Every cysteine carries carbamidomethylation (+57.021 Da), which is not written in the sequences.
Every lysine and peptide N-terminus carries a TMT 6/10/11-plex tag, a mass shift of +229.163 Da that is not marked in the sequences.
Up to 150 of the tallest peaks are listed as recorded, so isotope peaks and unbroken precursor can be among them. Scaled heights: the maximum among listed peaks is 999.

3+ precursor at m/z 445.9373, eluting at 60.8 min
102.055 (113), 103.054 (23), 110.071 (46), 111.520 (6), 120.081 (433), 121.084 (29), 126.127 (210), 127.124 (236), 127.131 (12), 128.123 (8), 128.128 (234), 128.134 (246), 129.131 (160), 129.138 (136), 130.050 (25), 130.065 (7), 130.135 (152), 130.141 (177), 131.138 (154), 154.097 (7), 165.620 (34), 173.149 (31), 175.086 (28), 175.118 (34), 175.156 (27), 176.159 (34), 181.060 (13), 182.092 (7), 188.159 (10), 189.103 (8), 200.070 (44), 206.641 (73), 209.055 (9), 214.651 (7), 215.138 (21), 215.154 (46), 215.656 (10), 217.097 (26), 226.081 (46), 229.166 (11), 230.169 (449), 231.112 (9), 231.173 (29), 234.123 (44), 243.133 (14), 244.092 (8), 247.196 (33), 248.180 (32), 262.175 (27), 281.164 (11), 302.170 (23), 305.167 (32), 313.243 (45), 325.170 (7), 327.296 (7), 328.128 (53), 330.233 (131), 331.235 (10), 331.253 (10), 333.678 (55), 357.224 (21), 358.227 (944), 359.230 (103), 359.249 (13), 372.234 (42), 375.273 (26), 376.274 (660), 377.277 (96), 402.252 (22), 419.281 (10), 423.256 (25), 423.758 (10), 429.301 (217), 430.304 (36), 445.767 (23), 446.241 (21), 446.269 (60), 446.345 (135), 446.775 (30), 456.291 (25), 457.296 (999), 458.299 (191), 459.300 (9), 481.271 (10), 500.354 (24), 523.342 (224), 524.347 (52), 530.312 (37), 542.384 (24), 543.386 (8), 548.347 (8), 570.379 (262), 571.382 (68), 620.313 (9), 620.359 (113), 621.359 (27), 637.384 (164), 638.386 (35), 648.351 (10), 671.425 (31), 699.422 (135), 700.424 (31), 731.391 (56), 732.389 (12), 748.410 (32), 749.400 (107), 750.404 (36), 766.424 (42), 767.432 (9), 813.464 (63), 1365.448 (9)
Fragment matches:
* 457.296 = b2
* 358.227 = b1
* 376.274 = y1
* 230.169 = cleaved tag
* 120.081 = Imm-F
* 570.379 = b3
* 128.134 = reporter
* 127.124 = reporter
* 128.128 = reporter
* 523.342 = y2
* 429.301 = a2
* 126.127 = reporter
* 458.299 = b2 iso1
* 130.141 = reporter
* 637.384 = y3
* 129.131 = reporter
* 131.138 = reporter
* 130.135 = reporter
* 129.138 = reporter
* 699.422 = b4
* 330.233 = a1
* 620.359 = y3-NH3
* 102.055 = Imm-E
* 749.400 = y4-NH3
* 359.230 = b1 iso1
* 377.277 = y1 iso1
* 571.382 = b3 iso1
* 813.464 = b5
* 524.347 = y2 iso1
* 226.081 = int(EN-H2O)
* 766.424 = y4
* 750.404 = y4-NH3 iso1
* 430.304 = a2 iso1
* 638.386 = y3 iso1
* 748.410 = y4-H2O
* 700.424 = b4 iso1
* 671.425 = a4
* 231.173 = cleaved tag iso1
* 121.084 = Imm-F iso1
* 621.359 = y3-NH3 iso1
* 262.175 = y2 2+
* 542.384 = a3
* 215.138 = int(LE-CO)
* 243.133 = int(LE)
* 359.249 = y1-NH3
* 127.131 = reporter
* 331.235 = a1 iso1
* 459.300 = b2 iso2
* 767.432 = y4 iso1
* 543.386 = a3 iso1
* 244.092 = int(EN)
* 128.123 = reporter
Sequence: QVLENFK
Chance of being right: 0.99
Elemental formula: C56[13C]8H104N12[15N]2O16 | Monoisotopic mass: 1334.7964 Da | Cleavages seen: 6 of 6 | Measured neutral mass: 1334.790 Da | Stretches of unproven order: none

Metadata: Sampled organism(s): Mus musculus. Proteins were subjected to digestion with trypsin. MS/MS on Q Exactive Plus, fragmentation by HCD.